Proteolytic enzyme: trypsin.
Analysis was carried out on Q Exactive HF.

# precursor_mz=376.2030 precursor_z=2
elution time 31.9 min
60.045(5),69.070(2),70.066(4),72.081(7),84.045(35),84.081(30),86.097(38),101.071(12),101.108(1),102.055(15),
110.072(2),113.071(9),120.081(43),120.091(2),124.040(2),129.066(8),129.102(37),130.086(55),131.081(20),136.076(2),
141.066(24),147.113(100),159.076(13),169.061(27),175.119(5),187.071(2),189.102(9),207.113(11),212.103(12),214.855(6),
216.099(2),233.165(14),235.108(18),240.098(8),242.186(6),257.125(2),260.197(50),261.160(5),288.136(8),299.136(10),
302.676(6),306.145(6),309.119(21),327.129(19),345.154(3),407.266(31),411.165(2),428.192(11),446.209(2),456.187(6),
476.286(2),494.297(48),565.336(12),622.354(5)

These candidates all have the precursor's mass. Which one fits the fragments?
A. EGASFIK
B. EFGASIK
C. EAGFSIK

The answer is A. b and y ions matched in the spectrum: 7 for A, 3 for B and 4 for C.

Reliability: near certain
Explained peaks: imm. S = 60.05, imm. E-18 = 84.05, imm. K-17 = 84.08, imm. L/I = 86.10, int. GA-28 = 101.07, imm. K = 101.11, a(1) = 102.06, imm. F = 120.08, int. GA = 129.07, y(1)-18 = 129.10, y(1)-17 = 130.09, y(1) = 147.11, a(2) = 159.08, b(2)-18 = 169.06, b(2) = 187.07, int. SF-28 = 207.11, int. GAS = 216.10, int. FI-28 = 233.17, int. SF = 235.11, b(3)-18 = 240.10, y(2)-18 = 242.19, y(2) = 260.20, int. FI = 261.16, int. ASF-18 = 288.14, y(6)-18^2 = 302.68, int. ASF = 306.15, b(4)-18 = 327.13, y(3) = 407.27, y(4)-18 = 476.29, y(4) = 494.30, y(5) = 565.34, y(6) = 622.35